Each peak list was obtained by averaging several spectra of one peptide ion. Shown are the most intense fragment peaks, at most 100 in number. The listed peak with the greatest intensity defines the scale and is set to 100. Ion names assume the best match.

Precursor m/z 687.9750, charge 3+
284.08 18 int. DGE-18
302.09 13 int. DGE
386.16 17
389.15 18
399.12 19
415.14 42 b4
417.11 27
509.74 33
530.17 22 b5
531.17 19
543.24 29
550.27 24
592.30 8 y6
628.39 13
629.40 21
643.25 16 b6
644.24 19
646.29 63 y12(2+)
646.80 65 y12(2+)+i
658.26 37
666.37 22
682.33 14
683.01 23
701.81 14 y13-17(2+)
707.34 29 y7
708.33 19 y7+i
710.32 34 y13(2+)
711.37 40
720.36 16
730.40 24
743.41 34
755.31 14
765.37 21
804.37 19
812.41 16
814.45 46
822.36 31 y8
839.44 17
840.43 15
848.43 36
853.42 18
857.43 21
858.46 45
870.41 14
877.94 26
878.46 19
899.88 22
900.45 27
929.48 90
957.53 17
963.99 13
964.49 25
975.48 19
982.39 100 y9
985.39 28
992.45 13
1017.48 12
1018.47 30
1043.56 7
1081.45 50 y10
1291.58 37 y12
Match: [Acetyl]-ADGEDIQPLVC[Carbamidomethyl]DN[Deamidated]GTGMVK - 0.99
Mods: acetylation on the N-terminus, carbamidomethylation on C11 and deamidation on N13; Molecular formula: C84H136N22O34S2; Calculated monoisotopic mass: 2060.9031 Da; Cleavages seen: 9 of 18; Order not shown by the fragments: A1-E4, P8-L9, G14-K19

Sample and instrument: Taxonomy: Zea mays. Dissociation method: CID.